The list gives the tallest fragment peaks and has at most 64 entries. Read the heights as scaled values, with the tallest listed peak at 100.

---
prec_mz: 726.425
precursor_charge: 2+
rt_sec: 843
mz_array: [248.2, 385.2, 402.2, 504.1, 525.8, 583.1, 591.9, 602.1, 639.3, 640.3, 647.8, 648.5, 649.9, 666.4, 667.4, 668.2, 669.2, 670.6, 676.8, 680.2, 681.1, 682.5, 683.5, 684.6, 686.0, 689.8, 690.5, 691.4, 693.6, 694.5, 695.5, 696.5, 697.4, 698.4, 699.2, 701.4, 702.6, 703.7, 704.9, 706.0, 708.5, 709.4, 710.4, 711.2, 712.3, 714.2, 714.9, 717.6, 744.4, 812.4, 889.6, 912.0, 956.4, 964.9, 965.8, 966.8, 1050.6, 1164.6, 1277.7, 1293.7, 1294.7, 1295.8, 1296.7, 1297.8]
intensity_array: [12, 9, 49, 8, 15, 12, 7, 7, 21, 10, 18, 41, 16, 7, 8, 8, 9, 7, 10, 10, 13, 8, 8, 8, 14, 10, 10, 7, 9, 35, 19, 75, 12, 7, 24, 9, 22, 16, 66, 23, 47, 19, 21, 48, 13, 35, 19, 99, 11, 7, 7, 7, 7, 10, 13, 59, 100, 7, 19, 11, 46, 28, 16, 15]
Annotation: y3-NH3 at 385.2; y3 at 402.2; b5²⁺ at 525.8; precursor-H2O²⁺ at 717.6; b5 at 1050.6; b6 at 1164.6; b7 at 1277.7
Sequences that fit:
1) [+229.1629]-GQYK[+229.1629]DNIR 0.80
2) something unlisted 0.20

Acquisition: Source organism: Homo sapiens. Digested with trypsin. Acquisition: CID on Orbitrap Fusion Lumos. Fragments were measured at unit resolution, so match them within 0.5 m/z.